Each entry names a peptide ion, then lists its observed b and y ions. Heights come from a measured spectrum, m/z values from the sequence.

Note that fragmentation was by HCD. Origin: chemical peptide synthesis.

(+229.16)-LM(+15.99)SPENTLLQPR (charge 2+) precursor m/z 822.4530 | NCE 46
175.119 52 y1
272.172 85 y2
343.254 100 b1
400.230 19 y3
490.290 16 b2
513.314 90 y4
577.322 21 b3
626.398 29 y5
651.330 6 y11 2+
727.446 13 y6
803.417 15 b5
841.489 30 y7
917.460 9 b6
970.532 7 y8
1018.508 5 b7
1067.584 60 y9
1154.616 17 y10

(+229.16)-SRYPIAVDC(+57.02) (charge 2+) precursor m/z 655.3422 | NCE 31
179.048 14 y1
294.075 21 y2
393.144 4 y3
423.755 6 b5 2+
459.274 22 b6 2+
508.808 19 b7 2+
566.322 100 b8 2+
636.367 6 b3
846.503 5 b5
917.541 15 b6
1016.609 10 b7

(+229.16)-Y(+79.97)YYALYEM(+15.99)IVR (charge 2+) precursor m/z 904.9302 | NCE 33
175.119 100 y1
274.187 20 y2
387.271 21 y3
473.200 65 b1
534.307 18 y4
636.263 36 b2
663.349 9 y5
799.327 36 b3
826.413 16 y6
870.364 73 b4
939.497 10 y7
983.448 92 b5
1010.534 12 y8
1146.511 32 b6
1173.597 9 y9
1275.554 40 b7
1336.661 9 y10
1422.589 8 b8
1535.673 5 b9
1634.741 7 b10

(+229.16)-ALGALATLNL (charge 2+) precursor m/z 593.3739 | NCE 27
132.102 2 y1
246.145 71 y2
301.207 1 b1
359.229 12 y3
460.277 5 y4
471.313 5 b3
531.314 1 y5
542.350 31 b4
655.434 63 b5
726.471 100 b6
827.519 94 b7
940.603 35 b8
1054.646 5 b9

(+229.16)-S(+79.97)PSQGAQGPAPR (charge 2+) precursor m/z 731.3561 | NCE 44
175.119 68 y1
272.172 64 y2
397.169 72 b1
440.262 39 y4
497.283 61 y5
625.342 21 y6
696.379 19 y7
753.400 54 y8
881.459 20 y9
968.491 38 y10
1065.544 100 y11

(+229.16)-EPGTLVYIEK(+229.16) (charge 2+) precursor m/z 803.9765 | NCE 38
359.213 100 b1
376.276 37 y1
456.266 4 b2
505.318 27 y2
513.287 4 b3
614.335 17 b4
618.402 26 y3
624.874 4 y9 2+
727.419 20 b5
781.466 42 y4
826.487 21 b6
880.534 16 y5
989.551 12 b7
993.618 6 y6
1094.666 4 y7
1102.635 6 b8
1151.687 2 y8
1231.677 4 b9
1248.740 31 y9

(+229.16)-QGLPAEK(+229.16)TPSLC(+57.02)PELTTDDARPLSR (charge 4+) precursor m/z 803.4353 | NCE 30
175.119 12 y1
262.151 1 y2
350.217 100 y6 2+
358.229 9 b1
407.730 38 y7 2+
415.250 4 b2
465.244 3 y8 2+
472.288 12 y4
528.334 23 b3
566.291 2 y10 2+
591.866 17 b7 2+
622.833 13 y11 2+
628.389 3 y5
642.390 41 b8 2+
696.424 3 b5
734.432 8 b10 2+
735.881 8 y13 2+
790.974 13 b11 2+
814.453 3 y7
815.896 2 y14 2+
825.467 13 b6
839.106 2 y20 3+
870.990 30 b12 2+
872.438 4 y15 2+
895.136 30 y22 3+
913.818 13 b21 3+
932.830 2 y23 3+
951.837 17 y24 3+
964.481 36 y17 2+
984.037 17 b14 2+
1012.874 15 b24 3+
1015.005 7 y18 2+
1040.579 7 b15 2+
1091.103 3 b16 2+
1199.140 17 b18 2+
1256.654 36 b19 2+
1258.155 10 y20 2+
1283.772 2 b8

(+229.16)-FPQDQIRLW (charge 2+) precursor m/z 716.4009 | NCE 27
377.239 71 b1
557.814 29 b7 2+
614.356 14 b8 2+
715.425 71 y5
1055.563 100 y8